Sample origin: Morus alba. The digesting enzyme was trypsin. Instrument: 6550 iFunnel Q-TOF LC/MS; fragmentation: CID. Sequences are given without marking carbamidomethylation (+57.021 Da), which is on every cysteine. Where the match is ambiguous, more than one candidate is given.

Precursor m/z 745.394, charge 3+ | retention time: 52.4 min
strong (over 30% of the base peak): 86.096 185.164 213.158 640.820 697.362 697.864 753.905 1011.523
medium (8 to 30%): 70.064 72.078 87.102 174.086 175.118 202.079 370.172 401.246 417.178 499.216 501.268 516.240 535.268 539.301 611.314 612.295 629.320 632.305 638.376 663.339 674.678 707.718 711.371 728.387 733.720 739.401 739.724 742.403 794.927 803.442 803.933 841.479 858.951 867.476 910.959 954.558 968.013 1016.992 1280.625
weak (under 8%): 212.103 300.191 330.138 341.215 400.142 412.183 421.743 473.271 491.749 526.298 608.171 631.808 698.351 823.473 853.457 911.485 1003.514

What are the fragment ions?
y1 +R at 175.118, y5 at 539.301, y6 +V at 638.376, y8 +NT at 853.457, y9++ +E at 491.749, y10++ +S at 535.268, y12 +PN at 1280.625, y12++ at 640.820, y13++ +L at 697.362, y14++ +I at 753.905, y15++ +V at 803.442, y16++ +Q at 867.476, y18++ +NS at 968.013, y19++ +S at 1011.523, y19+++ at 674.678, b2 +LV at 213.158, b3 +S at 300.191, b5 +NS at 501.268, b6 +Q at 629.320, b7 +V at 728.387, b8 +I at 841.479, b9 +L at 954.558, y12-H2O++ at 631.808, y12-NH3++ at 632.305, y15-NH3++ at 794.927, y16-NH3++ at 858.951, b6-H2O at 611.314, b6-NH3 at 612.295, b7-NH3 at 711.371, b8-H2O at 823.473, a2 at 185.164, a5 at 473.271, prec-H2O+++ at 739.401, prec-NH3+++ at 739.724, PN internal at 212.103, NSQ internal at 330.138, QVI internal at 341.215, imm(P) at 70.064, imm(V) at 72.078, imm(L/I) at 86.096, y13++ iso1 at 697.864

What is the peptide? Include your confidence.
{"LVSNSQVILPNSENTVGGHLR": "highly likely"}